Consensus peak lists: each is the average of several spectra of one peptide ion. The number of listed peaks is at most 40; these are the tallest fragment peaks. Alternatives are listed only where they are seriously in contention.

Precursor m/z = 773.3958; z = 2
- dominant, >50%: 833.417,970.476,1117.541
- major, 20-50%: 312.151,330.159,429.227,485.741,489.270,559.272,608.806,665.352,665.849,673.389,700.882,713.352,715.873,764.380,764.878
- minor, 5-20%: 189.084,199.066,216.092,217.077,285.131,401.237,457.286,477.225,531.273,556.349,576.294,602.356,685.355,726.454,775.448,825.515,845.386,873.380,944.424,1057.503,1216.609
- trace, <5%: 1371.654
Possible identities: {"DTLVFHC(+57.02)ALSQVR": 0.99}
Calculated mass: 1544.7769 Da
Bonds covered: 10 of 12
Stretches of unproven order: S10-V12
Ions assigned:
ion	m/z
a2	189.084
b2-H2O	199.066
internal SQ	216.092
b2	217.077
internal FH	285.131
b3-H2O	312.151
b3	330.159
a4	401.237
b4	429.227
y8-NH3++	477.225
y8++	485.741
y4	489.270
y9++	559.272
b5	576.294
y5	602.356
y10++	608.806
y11++	665.352
y11++ M+1	665.849
y6	673.389
a6	685.355
b6	713.352
y12++	715.873
precursor-H2O++	764.380
precursor-NH3++	764.878
y7	833.417
a7	845.386
b7	873.380
b8	944.424
y8	970.476
b9	1057.503
y9	1117.541
y10	1216.609
b12	1371.654

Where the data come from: Organism: Zea mays. Fragmented using CID.